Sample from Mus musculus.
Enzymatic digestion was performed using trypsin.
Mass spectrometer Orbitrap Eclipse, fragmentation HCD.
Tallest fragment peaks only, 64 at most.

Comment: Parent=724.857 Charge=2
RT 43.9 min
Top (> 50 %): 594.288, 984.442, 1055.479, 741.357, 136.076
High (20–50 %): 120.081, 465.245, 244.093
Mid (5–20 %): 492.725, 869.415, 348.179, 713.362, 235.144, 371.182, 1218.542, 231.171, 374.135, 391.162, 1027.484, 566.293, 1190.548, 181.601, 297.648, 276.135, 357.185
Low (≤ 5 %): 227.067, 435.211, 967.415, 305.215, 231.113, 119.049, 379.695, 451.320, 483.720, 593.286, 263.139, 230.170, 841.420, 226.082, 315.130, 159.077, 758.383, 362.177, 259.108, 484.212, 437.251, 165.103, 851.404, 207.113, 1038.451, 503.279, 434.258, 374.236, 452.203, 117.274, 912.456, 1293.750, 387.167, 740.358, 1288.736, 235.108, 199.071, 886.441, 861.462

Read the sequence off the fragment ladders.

From precursor m/z 724.857 and charge 2+, the neutral mass comes to 1447.699 Da.

Take a proton (1.007) as the start and read the b series from the N-terminus:
b1 465.245: +464.238 = C(+57.02) with the terminal +304.21
b2 594.288: +129.043 = E
b3 741.357: +147.069 = F
b4 869.415: +128.058 = Q
b5 984.442: +115.027 = D
b6 1055.479: +71.037 = A
b7 1218.542: +163.063 = Y
What remains between the final b ion and the whole peptide (MH+, less water)? 212.15 = perhaps L/I + V (order unknown)

The steps fix (+304.21)-C(+57.02)EFQDAY[212.15], where a mass stands for residues that they leave open.

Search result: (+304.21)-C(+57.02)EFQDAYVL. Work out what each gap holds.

The gap of 212.15 is VL, calculated 212.152.
The peptide's calculated mass is 1447.698 Da.

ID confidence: confident
Peak labels: 231.171 (y_2), 465.245 (b_1), 594.288 (b_2), 741.357 (b_3), 869.415 (b_4), 984.442 (b_5), 1055.479 (b_6), 1218.542 (b_7), 851.404 (b_4-H2O), 967.415 (b_5-NH3), 1038.451 (b_6-NH3), 437.251 (a_1), 566.293 (a_2), 713.362 (a_3), 841.420 (a_4), 1027.484 (a_6), 1190.548 (a_7), 207.113 (internal AY-CO), 235.108 (internal AY), 235.144 (internal YV-CO), 244.093 (internal QD), 263.139 (internal YV), 276.135 (internal FQ), 315.130 (internal QDA), 391.162 (internal FQD), 120.081 (immonium F), 136.076 (immonium Y), 305.215 (tag ion)